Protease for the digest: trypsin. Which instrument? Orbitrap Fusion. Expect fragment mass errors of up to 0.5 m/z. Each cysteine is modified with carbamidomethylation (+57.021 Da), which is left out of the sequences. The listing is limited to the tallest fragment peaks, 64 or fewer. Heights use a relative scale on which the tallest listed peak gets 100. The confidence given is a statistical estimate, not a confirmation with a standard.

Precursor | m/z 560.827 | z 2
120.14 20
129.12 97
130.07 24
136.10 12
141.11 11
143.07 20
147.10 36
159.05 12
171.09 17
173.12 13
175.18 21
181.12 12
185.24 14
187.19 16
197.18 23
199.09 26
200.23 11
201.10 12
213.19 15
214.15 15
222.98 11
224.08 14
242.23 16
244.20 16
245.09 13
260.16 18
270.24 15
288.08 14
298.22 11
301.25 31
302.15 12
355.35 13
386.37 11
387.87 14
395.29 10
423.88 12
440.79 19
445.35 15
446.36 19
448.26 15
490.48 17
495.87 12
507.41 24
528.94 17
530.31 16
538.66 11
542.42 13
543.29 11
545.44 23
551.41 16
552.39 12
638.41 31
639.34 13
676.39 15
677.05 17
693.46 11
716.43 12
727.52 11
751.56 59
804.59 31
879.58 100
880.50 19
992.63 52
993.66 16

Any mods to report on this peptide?
No.

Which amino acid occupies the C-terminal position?
Arginine, written R.

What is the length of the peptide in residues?
Residue count: 10.

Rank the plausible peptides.
  KLQLSGVGYR (almost certain)

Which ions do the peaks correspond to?
175.18 (y1) | 395.29 (y3) | 551.41 (y5) | 638.41 (y6) | 751.56 (y7) | 879.58 (y8) | 992.63 (y9) | 242.23 (b2) | 136.10 (immonium Y) | 639.34 (y6 13C) | 880.50 (y8 13C) | 993.66 (y9 13C)

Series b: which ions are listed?
b2.

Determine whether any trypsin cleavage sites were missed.
Count: 1. Location: after K1.